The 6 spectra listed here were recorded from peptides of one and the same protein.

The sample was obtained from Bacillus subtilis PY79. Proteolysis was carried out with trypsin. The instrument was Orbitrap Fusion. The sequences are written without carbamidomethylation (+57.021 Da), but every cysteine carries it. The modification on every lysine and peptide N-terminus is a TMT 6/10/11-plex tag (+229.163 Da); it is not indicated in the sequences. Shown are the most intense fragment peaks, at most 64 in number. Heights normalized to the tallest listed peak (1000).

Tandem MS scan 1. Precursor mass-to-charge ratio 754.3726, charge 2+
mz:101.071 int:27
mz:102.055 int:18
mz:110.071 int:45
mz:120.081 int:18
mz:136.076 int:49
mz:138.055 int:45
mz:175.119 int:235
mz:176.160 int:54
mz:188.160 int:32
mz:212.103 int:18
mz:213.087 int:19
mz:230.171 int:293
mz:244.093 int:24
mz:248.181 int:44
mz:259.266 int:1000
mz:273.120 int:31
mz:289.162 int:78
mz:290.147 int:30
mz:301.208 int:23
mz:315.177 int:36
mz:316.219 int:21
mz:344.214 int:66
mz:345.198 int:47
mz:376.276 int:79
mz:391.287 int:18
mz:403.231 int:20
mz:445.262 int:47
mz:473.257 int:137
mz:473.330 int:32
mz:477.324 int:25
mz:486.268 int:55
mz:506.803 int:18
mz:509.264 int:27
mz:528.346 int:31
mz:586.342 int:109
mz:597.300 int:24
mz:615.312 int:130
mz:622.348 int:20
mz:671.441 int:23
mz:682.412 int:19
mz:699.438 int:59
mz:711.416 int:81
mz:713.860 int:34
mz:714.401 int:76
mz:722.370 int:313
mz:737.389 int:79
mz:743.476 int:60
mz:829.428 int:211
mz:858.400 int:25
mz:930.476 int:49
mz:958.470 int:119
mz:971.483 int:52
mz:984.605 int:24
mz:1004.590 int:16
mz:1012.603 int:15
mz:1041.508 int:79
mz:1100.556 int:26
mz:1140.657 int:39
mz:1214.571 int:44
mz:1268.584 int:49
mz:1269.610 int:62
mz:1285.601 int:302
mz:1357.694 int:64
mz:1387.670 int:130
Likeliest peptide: NELQDEM(ox)IDR, 90%
Ion assignments: 101.071 Q immonium, 102.055 E immonium, 175.119 y1, 230.171 cleaved tag, 273.120 y2-NH3, 290.147 y2, 316.219 a1, 344.214 b1, 403.231 y3, 445.262 a2, 473.257 b2, 486.268 y4-CH4SO, 586.342 b3, 615.312 y5-CH4SO, 714.401 b4, 722.370 prec-CH4SO(2+), 829.428 b5, 858.400 y7-CH4SO, 930.476 a6, 958.470 b6, 971.483 y8-CH4SO, 1041.508 b7-CH4SO

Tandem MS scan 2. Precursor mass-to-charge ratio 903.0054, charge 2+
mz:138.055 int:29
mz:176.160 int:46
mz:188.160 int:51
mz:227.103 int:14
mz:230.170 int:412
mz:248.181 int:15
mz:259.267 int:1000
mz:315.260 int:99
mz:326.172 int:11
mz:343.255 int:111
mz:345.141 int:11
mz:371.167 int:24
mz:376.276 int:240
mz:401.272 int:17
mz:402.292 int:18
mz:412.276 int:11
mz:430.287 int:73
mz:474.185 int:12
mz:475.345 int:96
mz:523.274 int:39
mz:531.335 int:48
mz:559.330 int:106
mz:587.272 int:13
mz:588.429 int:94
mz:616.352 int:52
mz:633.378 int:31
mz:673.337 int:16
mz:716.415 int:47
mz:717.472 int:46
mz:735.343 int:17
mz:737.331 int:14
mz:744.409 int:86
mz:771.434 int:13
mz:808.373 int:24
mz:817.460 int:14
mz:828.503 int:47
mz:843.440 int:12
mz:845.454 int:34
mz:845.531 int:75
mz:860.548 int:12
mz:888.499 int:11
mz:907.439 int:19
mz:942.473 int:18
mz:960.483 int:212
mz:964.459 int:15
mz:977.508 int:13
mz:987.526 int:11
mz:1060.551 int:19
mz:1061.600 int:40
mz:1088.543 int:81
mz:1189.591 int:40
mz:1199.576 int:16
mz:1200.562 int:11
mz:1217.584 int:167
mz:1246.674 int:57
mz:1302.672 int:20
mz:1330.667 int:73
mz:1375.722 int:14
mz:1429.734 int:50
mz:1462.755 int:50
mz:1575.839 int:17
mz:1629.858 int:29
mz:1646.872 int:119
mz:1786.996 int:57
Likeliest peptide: LSEGQTDQELVK, 99%
Ion assignments: 230.170 cleaved tag, 315.260 a1, 343.255 b1, 345.141 int. QTD, 376.276 y1, 402.292 a2, 412.276 b2-H2O, 430.287 b2, 474.185 int. TDQE, 475.345 y2, 531.335 a3, 559.330 b3, 588.429 y3, 616.352 b4, 716.415 a5, 717.472 y4, 744.409 b5, 817.460 a6, 828.503 y5-NH3, 845.454 b6, 845.531 y5, 942.473 b7-H2O, 960.483 b7, 1060.551 a8, 1061.600 y7, 1088.543 b8, 1189.591 a9, 1199.576 b9-H2O, 1200.562 b9-NH3, 1217.584 b9, 1246.674 y9, 1302.672 a10, 1330.667 b10, 1375.722 y10, 1429.734 b11, 1462.755 y11

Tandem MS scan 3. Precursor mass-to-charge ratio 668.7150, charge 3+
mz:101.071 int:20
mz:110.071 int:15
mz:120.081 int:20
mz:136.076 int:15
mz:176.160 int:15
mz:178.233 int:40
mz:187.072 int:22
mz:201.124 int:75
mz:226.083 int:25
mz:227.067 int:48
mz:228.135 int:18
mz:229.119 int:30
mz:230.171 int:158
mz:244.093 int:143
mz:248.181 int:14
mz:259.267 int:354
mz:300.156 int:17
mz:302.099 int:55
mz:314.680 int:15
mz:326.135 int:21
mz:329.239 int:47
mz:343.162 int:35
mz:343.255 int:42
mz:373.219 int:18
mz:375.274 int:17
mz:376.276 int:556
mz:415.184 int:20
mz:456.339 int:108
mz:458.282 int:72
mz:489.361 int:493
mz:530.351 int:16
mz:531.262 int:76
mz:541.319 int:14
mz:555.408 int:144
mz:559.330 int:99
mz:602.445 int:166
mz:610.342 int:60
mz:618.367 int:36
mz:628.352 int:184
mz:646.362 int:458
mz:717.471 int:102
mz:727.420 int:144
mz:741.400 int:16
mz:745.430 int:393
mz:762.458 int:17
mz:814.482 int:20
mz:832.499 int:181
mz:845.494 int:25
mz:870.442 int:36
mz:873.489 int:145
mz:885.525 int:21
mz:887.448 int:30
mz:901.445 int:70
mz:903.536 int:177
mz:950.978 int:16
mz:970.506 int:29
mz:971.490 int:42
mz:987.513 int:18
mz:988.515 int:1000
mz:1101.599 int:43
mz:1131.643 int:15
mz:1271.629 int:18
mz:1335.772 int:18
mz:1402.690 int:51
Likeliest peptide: VETSVQDIADDLIK, 99%
Ion assignments: 101.071 Q immonium, 187.072 int. AD, 201.124 int. DI-CO, 228.135 int. VQ, 229.119 int. DI, 230.171 cleaved tag, 244.093 int. QD, 300.156 int. DIA, 302.099 int. ADD, 329.239 b1, 343.162 int. VQD, 376.276 y1, 415.184 int. DIAD, 458.282 b2, 489.361 y2, 541.319 b3-H2O, 559.330 b3, 602.445 y3, 618.367 a4, 628.352 b4-H2O, 646.362 b4, 717.471 y4, 727.420 b5-H2O, 745.430 b5, 814.482 y5-H2O, 832.499 y5, 845.494 a6, 873.489 b6, 885.525 y6-H2O, 903.536 y6, 970.506 b7-H2O, 971.490 b7-NH3, 988.515 b7, 1101.599 b8, 1131.643 y8, 1402.690 b11

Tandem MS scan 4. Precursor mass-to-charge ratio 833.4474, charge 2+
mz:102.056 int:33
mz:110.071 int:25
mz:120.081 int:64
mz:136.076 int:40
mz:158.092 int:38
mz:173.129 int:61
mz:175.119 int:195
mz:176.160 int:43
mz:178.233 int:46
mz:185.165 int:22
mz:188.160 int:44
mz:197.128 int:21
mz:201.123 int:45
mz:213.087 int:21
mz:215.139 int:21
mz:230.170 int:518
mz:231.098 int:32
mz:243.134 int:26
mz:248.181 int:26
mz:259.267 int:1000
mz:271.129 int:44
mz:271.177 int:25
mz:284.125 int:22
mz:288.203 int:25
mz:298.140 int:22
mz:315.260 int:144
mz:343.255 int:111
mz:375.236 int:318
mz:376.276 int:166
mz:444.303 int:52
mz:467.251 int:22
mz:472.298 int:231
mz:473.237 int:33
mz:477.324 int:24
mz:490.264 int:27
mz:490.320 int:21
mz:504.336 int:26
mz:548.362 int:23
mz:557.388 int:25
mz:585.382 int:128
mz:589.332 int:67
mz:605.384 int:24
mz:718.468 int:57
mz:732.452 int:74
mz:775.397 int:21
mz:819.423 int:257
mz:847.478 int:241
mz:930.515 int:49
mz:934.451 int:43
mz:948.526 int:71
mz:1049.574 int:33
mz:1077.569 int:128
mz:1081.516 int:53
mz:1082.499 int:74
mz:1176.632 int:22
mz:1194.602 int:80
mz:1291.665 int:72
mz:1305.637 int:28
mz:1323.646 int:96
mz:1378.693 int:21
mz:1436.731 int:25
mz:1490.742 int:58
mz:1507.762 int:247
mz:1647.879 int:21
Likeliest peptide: IELFDTEVDSIR, 99%
Ion assignments: 102.056 E immonium, 120.081 F immonium, 158.092 y1-NH3, 173.129 int. SI-CO, 175.119 y1, 201.123 int. SI, 213.087 int. TE-H2O, 215.139 int. EL-CO, 230.170 cleaved tag, 231.098 int. TE, 243.134 int. EL, 271.177 y2-NH3, 288.203 y2, 315.260 a1, 343.255 b1, 375.236 y3, 444.303 a2, 472.298 b2, 473.237 y4-NH3, 490.264 y4, 557.388 a3, 585.382 b3, 589.332 y5, 732.452 b4, 819.423 y7, 847.478 b5, 930.515 b6-H2O, 934.451 y8, 948.526 b6, 1049.574 a7, 1077.569 b7, 1081.516 y9, 1176.632 b8, 1194.602 y10, 1291.665 b9, 1305.637 y11-H2O, 1323.646 y11, 1378.693 b10

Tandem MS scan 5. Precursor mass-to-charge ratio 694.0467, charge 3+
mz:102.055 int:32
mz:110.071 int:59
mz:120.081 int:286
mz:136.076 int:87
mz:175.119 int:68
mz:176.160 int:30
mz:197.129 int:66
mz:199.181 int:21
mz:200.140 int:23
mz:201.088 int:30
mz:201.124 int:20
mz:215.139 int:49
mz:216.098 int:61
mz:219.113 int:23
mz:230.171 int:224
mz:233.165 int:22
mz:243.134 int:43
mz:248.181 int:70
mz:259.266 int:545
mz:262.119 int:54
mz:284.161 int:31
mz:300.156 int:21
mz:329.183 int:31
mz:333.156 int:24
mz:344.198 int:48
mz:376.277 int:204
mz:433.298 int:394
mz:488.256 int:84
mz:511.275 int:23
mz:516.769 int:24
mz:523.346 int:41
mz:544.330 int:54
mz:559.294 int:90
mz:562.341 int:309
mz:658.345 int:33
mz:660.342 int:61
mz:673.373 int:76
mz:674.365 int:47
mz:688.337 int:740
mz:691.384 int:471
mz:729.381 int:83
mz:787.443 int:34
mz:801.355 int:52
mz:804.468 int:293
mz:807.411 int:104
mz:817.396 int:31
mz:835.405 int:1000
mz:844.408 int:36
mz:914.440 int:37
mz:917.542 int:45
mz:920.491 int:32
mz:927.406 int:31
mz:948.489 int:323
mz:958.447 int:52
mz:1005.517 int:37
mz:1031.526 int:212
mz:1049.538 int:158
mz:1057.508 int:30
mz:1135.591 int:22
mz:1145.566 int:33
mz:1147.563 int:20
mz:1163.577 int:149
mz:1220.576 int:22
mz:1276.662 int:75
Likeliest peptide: EEAEFITNLLEEGK, 99%
Ion assignments: 102.055 E immonium, 120.081 F immonium, 197.129 int. IT-H2O, 201.088 int. EA, 215.139 int. IT, 216.098 int. TN, 230.171 cleaved tag, 243.134 int. LE, 329.183 int. ITN, 376.277 y1, 433.298 y2, 488.256 b2, 544.330 y3-H2O, 559.294 b3, 562.341 y3, 660.342 a4, 673.373 y4-H2O, 688.337 b4, 691.384 y4, 787.443 y5-NH3, 804.468 y5, 807.411 a5, 817.396 b5-H2O, 835.405 b5, 920.491 a6, 948.489 b6, 1031.526 b7-H2O, 1049.538 b7, 1135.591 a8, 1145.566 b8-H2O, 1163.577 b8, 1276.662 b9

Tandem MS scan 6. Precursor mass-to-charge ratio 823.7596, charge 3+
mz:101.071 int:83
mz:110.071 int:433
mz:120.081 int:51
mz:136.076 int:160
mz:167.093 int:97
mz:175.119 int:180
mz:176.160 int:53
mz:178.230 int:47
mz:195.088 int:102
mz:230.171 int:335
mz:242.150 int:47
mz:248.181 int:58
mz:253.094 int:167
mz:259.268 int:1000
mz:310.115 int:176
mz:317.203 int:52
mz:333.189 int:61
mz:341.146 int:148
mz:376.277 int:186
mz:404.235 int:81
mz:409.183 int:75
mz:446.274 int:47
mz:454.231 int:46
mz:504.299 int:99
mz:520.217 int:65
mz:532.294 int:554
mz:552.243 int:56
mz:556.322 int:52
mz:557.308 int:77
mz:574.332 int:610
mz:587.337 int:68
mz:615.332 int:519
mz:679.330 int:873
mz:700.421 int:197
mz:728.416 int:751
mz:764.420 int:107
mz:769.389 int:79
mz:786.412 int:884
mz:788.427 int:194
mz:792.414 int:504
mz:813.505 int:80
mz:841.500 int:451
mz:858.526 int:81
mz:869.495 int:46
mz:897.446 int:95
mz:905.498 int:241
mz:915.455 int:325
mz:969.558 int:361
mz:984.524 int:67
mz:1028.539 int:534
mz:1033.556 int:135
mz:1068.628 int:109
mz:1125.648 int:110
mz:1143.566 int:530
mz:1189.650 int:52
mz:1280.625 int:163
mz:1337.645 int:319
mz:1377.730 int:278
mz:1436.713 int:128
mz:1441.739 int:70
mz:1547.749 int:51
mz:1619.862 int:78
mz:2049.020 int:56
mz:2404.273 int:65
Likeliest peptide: SSQM(ox)LIQVGHDIEPDQLASR, 99%
Ion assignments: 101.071 Q immonium, 110.071 H immonium, 167.093 int. GH-CO, 175.119 y1, 195.088 int. GH, 230.171 cleaved tag, 242.150 int. IQ, 253.094 int. HD, 310.115 int. GHD, 317.203 b1, 333.189 y3, 341.146 int. PDQ, 404.235 b2, 409.183 int. VGHD, 446.274 y4, 454.231 int. PDQL, 504.299 a3, 532.294 b3, 556.322 y5-H2O, 557.308 y5-NH3, 574.332 y5, 615.332 b4-CH4SO, 679.330 b4, 728.416 b5-CH4SO, 764.420 a5, 769.389 y7-NH3, 786.412 y7, 792.414 b5, 841.500 b6-CH4SO, 897.446 y8-H2O, 905.498 b6, 915.455 y8, 969.558 b7-CH4SO, 1028.539 y9, 1033.556 b7, 1068.628 b8-CH4SO, 1125.648 b9-CH4SO, 1143.566 y10, 1189.650 b9, 1280.625 y11, 1337.645 y12, 1377.730 b11-CH4SO, 1436.713 y13, 1441.739 b11, 1547.749 y14-NH3, 1619.862 b13-CH4SO, 2049.020 y18-NH3

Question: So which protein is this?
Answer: Transcription-repair-coupling factor (mfd, P37474).

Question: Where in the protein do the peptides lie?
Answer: SSQMLIQVGHDIEPDQLASR (137-156), IELFDTEVDSIR (194-205), LSEGQTDQELVK (274-285), EEAEFITNLLEEGK (325-338), VETSVQDIADDLIK (580-593), NELQDEMIDR (1059-1068).

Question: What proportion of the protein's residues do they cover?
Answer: covered=82; length=1177 residues; coverage=7%